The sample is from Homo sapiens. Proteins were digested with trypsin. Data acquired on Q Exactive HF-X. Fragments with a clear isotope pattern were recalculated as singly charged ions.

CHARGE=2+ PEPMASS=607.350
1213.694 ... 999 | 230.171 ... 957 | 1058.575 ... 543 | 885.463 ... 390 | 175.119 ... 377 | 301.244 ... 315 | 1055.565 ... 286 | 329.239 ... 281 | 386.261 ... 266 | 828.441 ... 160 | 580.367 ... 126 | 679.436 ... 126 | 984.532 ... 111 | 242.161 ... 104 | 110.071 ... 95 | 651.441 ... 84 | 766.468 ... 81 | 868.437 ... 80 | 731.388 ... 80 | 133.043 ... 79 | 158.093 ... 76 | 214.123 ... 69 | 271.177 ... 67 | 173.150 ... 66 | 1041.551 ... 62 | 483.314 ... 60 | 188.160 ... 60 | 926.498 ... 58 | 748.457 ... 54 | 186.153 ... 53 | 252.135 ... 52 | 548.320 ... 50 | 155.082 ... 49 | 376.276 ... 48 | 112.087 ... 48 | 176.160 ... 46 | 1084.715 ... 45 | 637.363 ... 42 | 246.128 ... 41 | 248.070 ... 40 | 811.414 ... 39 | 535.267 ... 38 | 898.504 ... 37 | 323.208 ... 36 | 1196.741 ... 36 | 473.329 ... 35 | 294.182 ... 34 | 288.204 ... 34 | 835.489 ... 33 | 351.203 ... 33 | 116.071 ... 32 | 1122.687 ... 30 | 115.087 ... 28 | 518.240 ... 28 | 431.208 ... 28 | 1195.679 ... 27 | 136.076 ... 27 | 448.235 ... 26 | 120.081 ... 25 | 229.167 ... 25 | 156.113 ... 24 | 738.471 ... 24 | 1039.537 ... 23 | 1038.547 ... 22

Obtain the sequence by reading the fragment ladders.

Taking the precursor at m/z 607.350 with its charge of 2+, we get a neutral mass of 1212.685 Da.

The y ions, taken from the C-terminus, build up from water plus a proton (19.018):
y1 175.119: +156.101 = R
y2 288.204: +113.085 = L/I
y3 448.235: +160.031 = C(+57.02)
y4 535.267: +87.032 = S
y6 731.388: +196.121 = a gap that may be P + V (this step gives no order)
y7 828.441: +97.053 = P
y8 885.463: +57.022 = G
MH+ minus the last y ion: 328.23 = V with the terminal +229.16

Stepping through the b ions from the N-terminus, beginning from a proton (1.007):
b1 329.239: +328.232 = V with the terminal +229.16
b2 386.261: +57.022 = G
b3 483.314: +97.053 = P
b4 580.367: +97.053 = P
b5 679.436: +99.069 = V
b6 766.468: +87.032 = S
b7 926.498: +160.030 = C(+57.02)
Final b -> MH+ less water: 269.18 = a gap that may be L/I + R (this step gives no order)

It matches [+229.1629]-VGPPVSC[+57.0215]LR, which is 1212.685 Da by calculation. The ladders do not distinguish L from I.

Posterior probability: 99%
Fragment ions:
1213.694  parent
230.171  tag ion
885.463  y(8)
175.119  y(1)
301.244  a(1)
329.239  b(1)
386.261  b(2)
828.441  y(7)
580.367  b(4)
679.436  b(5)
651.441  a(5)
766.468  b(6)
868.437  y(8)-NH3
731.388  y(6)
133.043  immonium C(cam)
158.093  y(1)-NH3
271.177  y(2)-NH3
483.314  b(3)
926.498  b(7)
748.457  b(6)-H2O
252.135  internal GPP
112.087  immonium R-NH3
811.414  y(7)-NH3
535.267  y(4)
898.504  a(7)
294.182  internal PPV
288.204  y(2)
351.203  internal GPPV
518.240  y(4)-NH3
431.208  y(3)-NH3
448.235  y(3)
738.471  a(6)